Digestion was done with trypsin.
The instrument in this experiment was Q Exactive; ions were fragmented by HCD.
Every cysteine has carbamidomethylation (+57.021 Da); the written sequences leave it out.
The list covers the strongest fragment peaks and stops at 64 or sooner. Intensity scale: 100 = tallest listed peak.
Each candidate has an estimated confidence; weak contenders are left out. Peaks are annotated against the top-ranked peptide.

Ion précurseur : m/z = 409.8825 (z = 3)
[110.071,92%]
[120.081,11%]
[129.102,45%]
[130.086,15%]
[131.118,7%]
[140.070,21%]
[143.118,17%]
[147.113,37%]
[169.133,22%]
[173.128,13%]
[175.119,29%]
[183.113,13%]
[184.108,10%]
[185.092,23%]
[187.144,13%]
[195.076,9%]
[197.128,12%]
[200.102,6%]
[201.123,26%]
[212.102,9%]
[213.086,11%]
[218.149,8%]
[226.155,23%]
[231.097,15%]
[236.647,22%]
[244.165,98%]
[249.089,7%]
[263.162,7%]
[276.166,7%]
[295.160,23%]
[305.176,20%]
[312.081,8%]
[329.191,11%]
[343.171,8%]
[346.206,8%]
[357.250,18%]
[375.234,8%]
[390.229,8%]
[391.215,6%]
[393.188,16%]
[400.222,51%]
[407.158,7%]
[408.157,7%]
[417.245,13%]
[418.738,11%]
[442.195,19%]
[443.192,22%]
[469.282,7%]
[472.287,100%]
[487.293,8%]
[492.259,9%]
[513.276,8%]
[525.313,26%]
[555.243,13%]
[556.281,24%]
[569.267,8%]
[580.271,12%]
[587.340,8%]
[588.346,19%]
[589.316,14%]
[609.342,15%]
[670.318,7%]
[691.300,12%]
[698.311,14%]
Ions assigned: y1-18 (129.102) | y1-17 (130.086) | y1 (147.113) | y2-17 (201.123) | b4-17^2 (212.102) | y2 (218.149) | b3 (343.171) | y4 (346.206) | y5-17 (400.222) | y5 (417.245) | b5 (569.267) | a6 (670.318) | b6 (698.311)
Call: GERPEEIAGAAK [99%]
PTMs: none
Formula: C51H86N16O19
Monoisotopic mass: 1226.6255 Da
Backbone bonds with an ion: 7 of 11
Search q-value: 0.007
Precursor neutral mass: 1226.626 Da
Residues whose order the peaks leave open: G1-R3, P4-E5, G9-A10